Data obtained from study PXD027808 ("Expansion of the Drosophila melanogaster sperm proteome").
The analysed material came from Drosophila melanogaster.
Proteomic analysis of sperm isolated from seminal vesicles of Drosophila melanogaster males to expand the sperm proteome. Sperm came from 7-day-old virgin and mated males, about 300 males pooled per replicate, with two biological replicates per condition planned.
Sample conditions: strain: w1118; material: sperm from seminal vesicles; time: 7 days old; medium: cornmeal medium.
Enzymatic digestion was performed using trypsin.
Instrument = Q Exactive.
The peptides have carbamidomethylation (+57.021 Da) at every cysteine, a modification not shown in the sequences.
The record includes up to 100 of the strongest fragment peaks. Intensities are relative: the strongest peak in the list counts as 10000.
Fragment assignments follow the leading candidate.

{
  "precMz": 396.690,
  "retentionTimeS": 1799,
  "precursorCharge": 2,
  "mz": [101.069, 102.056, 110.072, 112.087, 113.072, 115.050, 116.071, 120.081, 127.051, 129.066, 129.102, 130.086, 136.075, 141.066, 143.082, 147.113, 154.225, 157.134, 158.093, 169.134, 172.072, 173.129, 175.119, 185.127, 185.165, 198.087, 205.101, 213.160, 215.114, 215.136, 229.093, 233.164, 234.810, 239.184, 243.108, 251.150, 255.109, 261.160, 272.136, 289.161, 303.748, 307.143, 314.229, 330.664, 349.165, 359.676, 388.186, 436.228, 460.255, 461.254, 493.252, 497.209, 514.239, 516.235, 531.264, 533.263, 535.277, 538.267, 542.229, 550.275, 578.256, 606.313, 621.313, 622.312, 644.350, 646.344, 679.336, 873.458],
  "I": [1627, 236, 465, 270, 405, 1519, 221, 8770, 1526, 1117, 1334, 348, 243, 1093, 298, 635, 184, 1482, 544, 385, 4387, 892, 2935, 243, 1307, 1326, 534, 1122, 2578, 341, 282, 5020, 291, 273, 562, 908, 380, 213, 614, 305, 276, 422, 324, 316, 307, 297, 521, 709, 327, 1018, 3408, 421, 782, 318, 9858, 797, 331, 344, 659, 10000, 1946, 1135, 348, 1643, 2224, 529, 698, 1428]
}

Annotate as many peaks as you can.
imm R-NH3 112.087
b2 115.050
imm F 120.081
y1-NH3 158.093
b3 172.072
y1 175.119
a4 215.114
int. GGGG 229.093
b4 243.108
y4 436.228
y5 493.252
y6 550.275
y7 621.313

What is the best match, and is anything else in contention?
GGGAGGGGFR (very high, 99%)